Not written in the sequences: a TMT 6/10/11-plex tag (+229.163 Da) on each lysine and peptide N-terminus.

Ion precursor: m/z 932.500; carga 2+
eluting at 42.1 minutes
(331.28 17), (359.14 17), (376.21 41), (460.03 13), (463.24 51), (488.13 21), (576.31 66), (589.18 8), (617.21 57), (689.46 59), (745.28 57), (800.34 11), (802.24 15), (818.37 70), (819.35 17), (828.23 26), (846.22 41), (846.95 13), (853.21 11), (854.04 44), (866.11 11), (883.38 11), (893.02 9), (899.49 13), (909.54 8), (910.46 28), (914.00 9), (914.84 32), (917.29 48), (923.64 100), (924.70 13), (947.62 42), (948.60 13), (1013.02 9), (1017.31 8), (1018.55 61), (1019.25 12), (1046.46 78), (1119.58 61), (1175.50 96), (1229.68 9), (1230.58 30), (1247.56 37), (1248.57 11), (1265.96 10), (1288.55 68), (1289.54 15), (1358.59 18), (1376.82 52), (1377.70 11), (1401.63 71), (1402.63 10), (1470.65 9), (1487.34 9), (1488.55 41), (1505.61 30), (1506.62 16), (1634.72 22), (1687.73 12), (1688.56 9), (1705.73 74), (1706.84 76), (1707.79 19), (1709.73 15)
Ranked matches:
1. EEEQTAEEILSK, very high
Intensity explained: 74% | Bond coverage: 11 of 11 | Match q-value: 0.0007 | Protein: Beta-adducin (ADD2, P35612) | Location: 653-664 | Species: Homo sapiens | Precursor neutral mass: 1862.985 Da
Annotated peaks: 331.28 [a1], 359.14 [b1], 376.21 [y1], 463.24 [y2], 488.13 [b2], 576.31 [y3], 589.18 [a3], 617.21 [b3], 689.46 [y4], 745.28 [b4], 818.37 [y5], 819.35 [y5 iso1], 828.23 [b5-H2O], 846.22 [b5], 917.29 [b6], 923.64 [p-H2O²⁺], 947.62 [y6], 948.60 [y6 iso1], 1018.55 [y7], 1046.46 [b7], 1119.58 [y8], 1175.50 [b8], 1229.68 [y9-H2O], 1230.58 [y9-NH3], 1247.56 [y9], 1248.57 [y9 iso1], 1288.55 [b9], 1289.54 [b9 iso1], 1358.59 [y10-H2O], 1376.82 [y10], 1377.70 [y10 iso1], 1401.63 [b10], 1402.63 [b10 iso1], 1470.65 [b11-H2O], 1488.55 [b11], 1505.61 [y11], 1506.62 [y11 iso1]

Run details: Organism(s): Homo sapiens. The digestion used trypsin. Mass spectrometer LTQ Orbitrap, fragmentation CID. Expect fragment mass errors of up to 0.5 m/z.